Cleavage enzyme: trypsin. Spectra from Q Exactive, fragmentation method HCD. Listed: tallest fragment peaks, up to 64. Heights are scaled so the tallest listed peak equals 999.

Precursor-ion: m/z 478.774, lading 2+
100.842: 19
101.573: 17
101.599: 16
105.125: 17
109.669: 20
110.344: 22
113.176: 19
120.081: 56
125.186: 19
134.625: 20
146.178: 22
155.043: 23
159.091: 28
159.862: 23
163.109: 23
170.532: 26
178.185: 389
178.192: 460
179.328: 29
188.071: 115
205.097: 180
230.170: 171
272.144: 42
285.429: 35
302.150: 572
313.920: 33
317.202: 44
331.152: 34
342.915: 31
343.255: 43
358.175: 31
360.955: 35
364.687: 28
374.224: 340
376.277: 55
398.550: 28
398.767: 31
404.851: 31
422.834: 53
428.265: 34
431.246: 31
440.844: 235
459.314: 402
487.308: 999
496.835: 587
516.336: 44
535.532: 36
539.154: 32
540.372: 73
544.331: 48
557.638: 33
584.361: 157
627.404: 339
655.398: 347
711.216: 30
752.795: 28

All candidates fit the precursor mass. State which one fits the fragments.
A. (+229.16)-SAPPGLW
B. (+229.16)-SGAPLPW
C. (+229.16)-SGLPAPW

Choice C, (+229.16)-SGLPAPW. Series b and y, matched ions: 2 for A, 5 for B and 7 for C.

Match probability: 98%
Marked peaks: 205.097 y(1), 302.150 y(2), 317.202 b(1), 374.224 b(2), 487.308 b(3), 584.361 b(4), 655.398 b(5), 459.314 a(3), 627.404 a(5), 159.091 imm. W, 230.170 tag ion